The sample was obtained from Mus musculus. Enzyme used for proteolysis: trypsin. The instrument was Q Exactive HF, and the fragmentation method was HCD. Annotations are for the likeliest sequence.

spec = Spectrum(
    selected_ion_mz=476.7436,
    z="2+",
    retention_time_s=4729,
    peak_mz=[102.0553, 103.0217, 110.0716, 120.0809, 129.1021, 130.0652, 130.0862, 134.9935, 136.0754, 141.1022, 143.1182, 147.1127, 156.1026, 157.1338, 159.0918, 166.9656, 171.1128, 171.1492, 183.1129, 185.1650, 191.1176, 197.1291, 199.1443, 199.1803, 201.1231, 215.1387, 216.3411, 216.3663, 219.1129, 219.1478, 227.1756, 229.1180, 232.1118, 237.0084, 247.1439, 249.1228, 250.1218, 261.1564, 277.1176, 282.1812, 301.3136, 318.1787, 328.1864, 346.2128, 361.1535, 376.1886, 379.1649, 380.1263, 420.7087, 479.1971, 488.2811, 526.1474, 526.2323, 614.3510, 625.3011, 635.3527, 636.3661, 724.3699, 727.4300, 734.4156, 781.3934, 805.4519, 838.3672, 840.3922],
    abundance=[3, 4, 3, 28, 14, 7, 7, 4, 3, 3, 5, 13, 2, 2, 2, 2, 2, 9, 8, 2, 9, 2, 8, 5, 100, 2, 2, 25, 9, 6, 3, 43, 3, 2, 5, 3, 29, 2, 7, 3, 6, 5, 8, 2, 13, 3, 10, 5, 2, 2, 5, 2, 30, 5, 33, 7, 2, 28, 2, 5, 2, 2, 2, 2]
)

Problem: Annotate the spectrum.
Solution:
y(1) +K 147.1127
y(2) +C 250.1218
y(3) +E 379.1649
y(4) +F 526.2323
y(5) +V 625.3011
y(6) +V 724.3699
b(2) +DL 229.1180
b(3) +V 328.1864
y(1)-H2O 129.1021
y(1)-NH3 130.0862
y(2)-H2O 232.1118
y(3)-H2O 361.1535
a(2) 201.1231
internal VV-CO 171.1492
internal VV 199.1443
internal VF-CO 219.1478
internal VF 247.1439
internal FE-CO 249.1228
internal FE 277.1176
internal VVF 346.2128
internal VFE 376.1886
internal FEC 380.1263
internal VFEC 479.1971
imm(E) 102.0553
imm(F) 120.0809

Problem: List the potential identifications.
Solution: DLVVFECK, 0.99
Likely interfering peptide: FAVFGLGNK/2 at m/z 476.77, with b(2) 219.1129, y(2) 261.1564, b(3) 318.1787, y(5) 488.2811, b(6) 635.3527, y(7) 734.4156, y(8) 805.4519